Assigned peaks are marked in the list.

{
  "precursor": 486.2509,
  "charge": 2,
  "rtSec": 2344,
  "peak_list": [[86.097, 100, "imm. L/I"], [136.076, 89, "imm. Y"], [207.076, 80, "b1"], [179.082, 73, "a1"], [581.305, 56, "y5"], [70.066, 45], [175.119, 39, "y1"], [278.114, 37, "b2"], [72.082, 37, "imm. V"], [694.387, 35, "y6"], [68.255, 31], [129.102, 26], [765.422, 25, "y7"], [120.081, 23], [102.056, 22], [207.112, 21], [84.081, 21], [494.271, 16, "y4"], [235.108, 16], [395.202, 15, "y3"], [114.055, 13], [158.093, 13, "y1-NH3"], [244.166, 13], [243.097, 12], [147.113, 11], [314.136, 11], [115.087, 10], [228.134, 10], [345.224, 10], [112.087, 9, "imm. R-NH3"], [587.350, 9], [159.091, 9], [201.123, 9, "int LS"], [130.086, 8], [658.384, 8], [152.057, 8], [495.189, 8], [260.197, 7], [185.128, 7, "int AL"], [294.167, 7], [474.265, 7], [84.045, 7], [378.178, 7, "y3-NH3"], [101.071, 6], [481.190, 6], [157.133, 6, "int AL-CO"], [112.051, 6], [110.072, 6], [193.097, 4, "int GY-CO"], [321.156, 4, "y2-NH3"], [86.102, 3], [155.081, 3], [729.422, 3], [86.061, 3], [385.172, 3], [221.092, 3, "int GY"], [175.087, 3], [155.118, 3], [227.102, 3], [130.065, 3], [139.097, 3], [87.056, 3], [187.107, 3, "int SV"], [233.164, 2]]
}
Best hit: [+43.0058]-YALSVGYR [99%]
Modified residues: carbamylation on the N-terminus
Formula: C44H66N12O13
From protein: Aldo-keto reductase family 1 member A1 (AKR1A1, P14550)
Protein's organism: Homo sapiens
Precursor neutral mass: 970.487 Da

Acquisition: Sampled organism(s): Homo sapiens. Conditions of this sample: material: lung tissue; clinical group: lung squamous cell carcinoma tumor; method: label-free LC-MS/MS, Q Exactive, basic reversed-phase fractionation; fraction: bRPLC fraction 04. Enzymatic digestion was performed using trypsin. The fragmentation method was HCD.